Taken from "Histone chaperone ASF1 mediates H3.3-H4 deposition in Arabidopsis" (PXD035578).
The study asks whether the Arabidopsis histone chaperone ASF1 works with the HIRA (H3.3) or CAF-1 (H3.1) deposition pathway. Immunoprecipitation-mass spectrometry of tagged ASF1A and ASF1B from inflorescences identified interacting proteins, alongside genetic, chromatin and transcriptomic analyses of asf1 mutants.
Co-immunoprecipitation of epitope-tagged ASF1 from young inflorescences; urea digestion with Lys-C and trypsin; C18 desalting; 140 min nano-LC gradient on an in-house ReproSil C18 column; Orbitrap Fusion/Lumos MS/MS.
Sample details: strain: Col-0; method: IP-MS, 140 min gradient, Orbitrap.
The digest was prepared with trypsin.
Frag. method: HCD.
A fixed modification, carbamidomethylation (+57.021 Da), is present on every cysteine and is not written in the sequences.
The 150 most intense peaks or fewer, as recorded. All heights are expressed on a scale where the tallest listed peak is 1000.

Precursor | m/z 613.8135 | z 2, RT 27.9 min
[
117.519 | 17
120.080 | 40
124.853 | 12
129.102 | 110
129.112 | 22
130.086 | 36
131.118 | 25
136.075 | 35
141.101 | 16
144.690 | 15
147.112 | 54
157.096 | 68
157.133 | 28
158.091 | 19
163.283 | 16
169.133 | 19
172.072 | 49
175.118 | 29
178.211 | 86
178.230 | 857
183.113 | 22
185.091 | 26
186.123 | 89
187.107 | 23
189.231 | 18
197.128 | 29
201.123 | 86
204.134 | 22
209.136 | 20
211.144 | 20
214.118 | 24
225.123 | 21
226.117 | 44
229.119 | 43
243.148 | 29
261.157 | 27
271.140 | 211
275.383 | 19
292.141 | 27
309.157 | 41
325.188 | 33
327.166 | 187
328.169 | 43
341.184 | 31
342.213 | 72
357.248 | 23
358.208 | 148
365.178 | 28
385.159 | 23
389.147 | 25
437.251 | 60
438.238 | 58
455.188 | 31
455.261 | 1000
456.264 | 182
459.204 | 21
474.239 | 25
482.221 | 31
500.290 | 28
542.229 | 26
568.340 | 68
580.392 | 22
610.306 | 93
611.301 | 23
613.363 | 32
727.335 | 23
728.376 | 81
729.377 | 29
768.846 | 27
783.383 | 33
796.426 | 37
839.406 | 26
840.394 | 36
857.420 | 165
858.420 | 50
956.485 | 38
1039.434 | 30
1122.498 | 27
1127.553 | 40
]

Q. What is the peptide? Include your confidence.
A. VGNVECIPPNK, very high

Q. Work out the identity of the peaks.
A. 129.102 (a2), 130.086 (y1-NH3), 147.112 (y1), 157.096 (b2), 172.072 (int(GN)), 186.123 (int(NV-CO)), 201.123 (int(VE-CO)), 211.144 (int(IP)), 214.118 (int(NV)), 229.119 (int(VE)), 243.148 (a3), 261.157 (y2), 271.140 (b3), 309.157 (int(PPN)), 341.184 (y3-NH3), 358.208 (y3), 389.147 (int(VEC)), 437.251 (y4-H2O), 438.238 (y4-NH3), 455.261 (y4), 456.264 (y4 isotope), 482.221 (b5-NH3), 568.340 (y5), 728.376 (y6), 729.377 (y6 isotope), 839.406 (y7-H2O), 840.394 (y7-NH3), 857.420 (y7), 858.420 (y7 isotope), 956.485 (y8), 1127.553 (y10)

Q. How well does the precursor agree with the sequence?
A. The m/z should be 613.8135 in theory, so the error is 0.0 ppm.

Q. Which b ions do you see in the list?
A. b2 and b3.

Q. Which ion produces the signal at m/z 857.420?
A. m/z 857.420 represents y7, namely the last 7 residues (ECIPPNK), charge 1+.

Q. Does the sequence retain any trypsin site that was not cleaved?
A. None.